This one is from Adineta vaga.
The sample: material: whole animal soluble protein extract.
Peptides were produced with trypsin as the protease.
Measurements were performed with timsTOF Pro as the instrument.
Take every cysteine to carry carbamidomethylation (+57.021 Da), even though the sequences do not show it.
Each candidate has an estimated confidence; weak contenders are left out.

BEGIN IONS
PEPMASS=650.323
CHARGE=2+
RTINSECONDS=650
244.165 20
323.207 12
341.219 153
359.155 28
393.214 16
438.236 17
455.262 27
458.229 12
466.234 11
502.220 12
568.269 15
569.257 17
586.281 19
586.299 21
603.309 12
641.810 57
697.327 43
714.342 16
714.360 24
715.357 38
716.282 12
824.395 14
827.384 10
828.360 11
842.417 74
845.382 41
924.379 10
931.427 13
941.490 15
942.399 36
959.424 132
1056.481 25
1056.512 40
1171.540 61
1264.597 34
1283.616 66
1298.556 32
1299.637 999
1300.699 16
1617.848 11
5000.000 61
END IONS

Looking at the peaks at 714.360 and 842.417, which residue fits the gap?
Delta = 128.057; match: glutamine (Q) (residue mass 128.059).

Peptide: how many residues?
Residue count: 11.

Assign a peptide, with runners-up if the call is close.
KDDVQQMNPPK 99%

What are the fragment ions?
244.165	y2
323.207	y3-H2O
341.219	y3
359.155	b3
438.236	y4-NH3
455.262	y4
458.229	b4
568.269	b5-H2O
569.257	b5-NH3
586.281	b5
586.299	y5
641.810	prec-NH3++
714.342	b6
714.360	y6
828.360	b7-NH3
842.417	y7
845.382	b7
931.427	a8
941.490	y8
942.399	b8-NH3
959.424	b8
1056.481	b9
1056.512	y9
1171.540	y10
1299.637	prec